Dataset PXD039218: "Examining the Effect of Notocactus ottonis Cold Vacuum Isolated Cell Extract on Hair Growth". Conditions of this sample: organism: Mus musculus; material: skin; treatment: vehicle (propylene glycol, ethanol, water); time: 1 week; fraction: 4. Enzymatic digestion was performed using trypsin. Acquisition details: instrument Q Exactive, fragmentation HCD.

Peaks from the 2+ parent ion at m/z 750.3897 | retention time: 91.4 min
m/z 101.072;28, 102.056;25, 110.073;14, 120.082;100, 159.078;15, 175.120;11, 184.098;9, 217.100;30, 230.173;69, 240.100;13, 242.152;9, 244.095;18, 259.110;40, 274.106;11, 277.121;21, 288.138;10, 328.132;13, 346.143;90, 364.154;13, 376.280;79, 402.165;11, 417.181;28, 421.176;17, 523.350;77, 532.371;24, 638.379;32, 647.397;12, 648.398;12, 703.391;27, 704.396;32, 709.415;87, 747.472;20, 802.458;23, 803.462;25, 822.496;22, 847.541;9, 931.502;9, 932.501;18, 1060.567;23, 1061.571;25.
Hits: {"[Acetyl]-SFSADQIADFK[TMT6plex]": "99%"}
PTMs: acetylation on the N-terminus and a TMT 6/10/11-plex tag on K11; Precursor error: +9.5 ppm; Intensity explained: 69%; Bonds covered: 7 of 10
What each peak is: 120.082 is immonium F | 346.143 is b3-18 | 709.415 is y4 | 376.280 is y1 | 523.350 is y2 | 230.173 is tag ion | 259.110 is b2-18 | 638.379 is y3 | 417.181 is b4-18 | 101.072 is immonium Q | 102.056 is a1 | 822.496 is y5 | 277.121 is b2 | 244.095 is int DQ | 421.176 is int FSAD | 159.078 is int SA | 364.154 is b3 | 274.106 is int SAD | 402.165 is int SADQ | 242.152 is int QI